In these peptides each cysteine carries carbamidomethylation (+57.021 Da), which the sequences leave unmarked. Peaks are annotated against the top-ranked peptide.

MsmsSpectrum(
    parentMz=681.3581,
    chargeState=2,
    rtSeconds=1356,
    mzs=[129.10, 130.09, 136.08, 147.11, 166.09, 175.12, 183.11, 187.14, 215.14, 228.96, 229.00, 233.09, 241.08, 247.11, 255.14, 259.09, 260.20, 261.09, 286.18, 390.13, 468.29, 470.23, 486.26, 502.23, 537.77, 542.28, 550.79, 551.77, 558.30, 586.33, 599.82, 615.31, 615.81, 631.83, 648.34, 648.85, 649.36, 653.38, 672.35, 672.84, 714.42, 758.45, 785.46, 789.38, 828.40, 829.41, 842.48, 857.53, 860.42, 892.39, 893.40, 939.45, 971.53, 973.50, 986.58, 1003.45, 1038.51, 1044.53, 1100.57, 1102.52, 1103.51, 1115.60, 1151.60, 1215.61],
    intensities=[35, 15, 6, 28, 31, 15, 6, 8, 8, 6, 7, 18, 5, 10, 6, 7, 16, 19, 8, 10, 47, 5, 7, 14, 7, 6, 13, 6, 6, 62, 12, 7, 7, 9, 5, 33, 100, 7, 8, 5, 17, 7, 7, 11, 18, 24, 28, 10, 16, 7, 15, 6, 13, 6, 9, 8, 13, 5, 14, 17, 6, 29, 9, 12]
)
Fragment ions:
| m/z | ion |
|---|---|
| 129.10 | y(1)-H2O |
| 130.09 | y(1)-NH3 |
| 147.11 | y(1) |
| 183.11 | b(2)-CH4SO |
| 247.11 | b(2) |
| 260.20 | y(2) |
| 502.23 | b(8) 2+ |
| 551.77 | b(9) 2+ |
| 558.30 | y(9) 2+ |
| 631.83 | y(10) 2+ |
| 649.36 | precursor-CH4SO 2+ |
| 672.35 | precursor-H2O 2+ |
| 672.84 | precursor-NH3 2+ |
| 758.45 | y(6) |
| 857.53 | y(7) |
| 986.58 | y(8) |
| 1003.45 | b(8) |
| 1102.52 | b(9) |
| 1115.60 | y(9) |
| 1215.61 | b(10) |
Peptide: VM[Oxidation]EEVNREVLK
Estimated probability: 0.99
Calculated monoisotopic mass: 1360.7021 Da
Error: -0.3 ppm
Bonds covered: 8 of 10
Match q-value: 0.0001
Order taken from the database: N6-E8

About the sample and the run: Recorded for this sample: organism: Metallosphaera javensis; material: whole cells; treatment: none (host monoculture). Proteins were digested with trypsin. Fragment spectra were generated by HCD and measured on Orbitrap Exploris 480.